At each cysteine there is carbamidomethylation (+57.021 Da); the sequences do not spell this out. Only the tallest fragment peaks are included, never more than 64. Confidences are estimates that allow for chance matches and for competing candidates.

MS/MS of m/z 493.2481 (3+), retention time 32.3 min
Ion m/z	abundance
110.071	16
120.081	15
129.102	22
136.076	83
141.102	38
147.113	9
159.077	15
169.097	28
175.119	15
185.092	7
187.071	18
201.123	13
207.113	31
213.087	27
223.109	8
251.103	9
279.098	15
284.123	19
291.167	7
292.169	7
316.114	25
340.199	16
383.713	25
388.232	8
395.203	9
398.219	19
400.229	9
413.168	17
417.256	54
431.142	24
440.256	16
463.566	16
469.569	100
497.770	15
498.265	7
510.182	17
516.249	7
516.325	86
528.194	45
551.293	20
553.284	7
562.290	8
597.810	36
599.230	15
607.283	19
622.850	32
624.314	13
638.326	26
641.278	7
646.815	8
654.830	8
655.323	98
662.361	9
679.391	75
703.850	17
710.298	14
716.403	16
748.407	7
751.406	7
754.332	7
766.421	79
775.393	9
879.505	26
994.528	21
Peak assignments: 147.11 (y1); 417.26 (y3); 516.33 (y4); 679.39 (y5); 340.20 (y5(2+)); 766.42 (y6); 383.71 (y6(2+)); 879.51 (y7); 440.26 (y7(2+)); 994.53 (y8); 497.77 (y8(2+)); 562.29 (y9(2+)); 597.81 (y10(2+)); 655.32 (y11(2+)); 703.85 (y12(2+)); 469.57 (y12(3+)); 169.10 (b2); 284.12 (b3); 599.23 (b6); 129.10 (y1-H2O); 400.23 (y3-NH3); 662.36 (y5-NH3); 748.41 (y6-H2O); 553.28 (y9-H2O(2+)); 646.82 (y11-NH3(2+)); 141.10 (a2); 159.08 (N(+0.98)A-CO internal); 185.09 (PN(+0.98)-CO internal); 187.07 (N(+0.98)A internal); 201.12 (LS internal); 213.09 (PN(+0.98) internal); 223.11 (SY-CO internal); 251.10 (SY internal); 316.11 (N(+0.98)AE internal); 413.17 (PN(+0.98)AE internal); 431.14 (N(+0.98)AED internal); 528.19 (PN(+0.98)AED internal); 641.28 (PN(+0.98)AEDL internal); 136.08 (imm Y)
Top hit: APN(+0.98)AEDLSYVNRK
Conf.: 0.99
Also possible: none in contention
Mods: deamidation on N3 | Formula: C63H100N18O23 | Theoretical neutral mass: 1476.7209 Da | Error: +1.1 ppm | Neutral mass: 1476.722 Da | Residues whose order the peaks leave open: N11-R12

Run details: The sample comes from Homo sapiens. The protein sample was treated with trypsin for digestion. Fragment ions were generated by HCD.